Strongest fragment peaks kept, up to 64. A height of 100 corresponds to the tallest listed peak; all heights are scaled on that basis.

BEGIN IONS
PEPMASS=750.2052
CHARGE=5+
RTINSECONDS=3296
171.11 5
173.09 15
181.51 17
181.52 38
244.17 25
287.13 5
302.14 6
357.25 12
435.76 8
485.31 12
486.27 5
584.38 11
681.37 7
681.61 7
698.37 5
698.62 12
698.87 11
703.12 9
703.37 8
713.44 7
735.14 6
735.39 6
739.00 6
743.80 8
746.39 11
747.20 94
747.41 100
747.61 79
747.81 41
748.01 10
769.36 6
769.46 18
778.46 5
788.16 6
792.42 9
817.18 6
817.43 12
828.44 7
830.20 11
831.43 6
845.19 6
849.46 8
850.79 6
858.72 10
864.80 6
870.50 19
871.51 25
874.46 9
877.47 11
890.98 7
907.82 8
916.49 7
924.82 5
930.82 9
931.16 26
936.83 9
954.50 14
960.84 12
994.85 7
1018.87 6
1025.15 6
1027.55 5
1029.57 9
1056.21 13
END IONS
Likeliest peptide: TAELVEHLPEQVVHLPEKAEEVLQSATGQVQLPK (0.90)
Elemental formula: C166H272N44O54; Calculated monoisotopic mass: 3745.9891 Da; Mass error: +0.2 ppm; Intensity explained: 15%; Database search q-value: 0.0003; Source protein: BSD domain-containing protein (CHLRE_06g284000v5, A0A2K3DPU2); Position in protein: 89-122; Organism: Chlamydomonas reinhardtii; Precursor neutral mass: 3745.990 Da; Residues whose order the peaks leave open: T1-A2, L4-K18, A19-A26, G28-Q29, P33-K34
Explained peaks:
173.09 → b2
244.17 → y2
302.14 → b3
357.25 → y3
435.76 → y8 2+
485.31 → y4
584.38 → y5
769.46 → y7
849.46 → y16 2+
870.50 → y8

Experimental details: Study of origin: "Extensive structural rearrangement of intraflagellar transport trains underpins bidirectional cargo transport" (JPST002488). Sample source (organism): Chlamydomonas reinhardtii. The sample: strain: CC-4422 (dhc1b-3, mt+); genotype: dhc1b-3 temperature-sensitive dynein-2 heavy chain mutant; material: cilia; treatment: 34 °C for 10 hours, in situ DSSO cross-linking; medium: Tris-acetate-phosphate (TAP); extract: DSSO cross-linked peptides, size exclusion chromatography fraction; fraction: SEC B2. The peptides result from digestion with trypsin. What were the spectra measured on? Orbitrap Eclipse.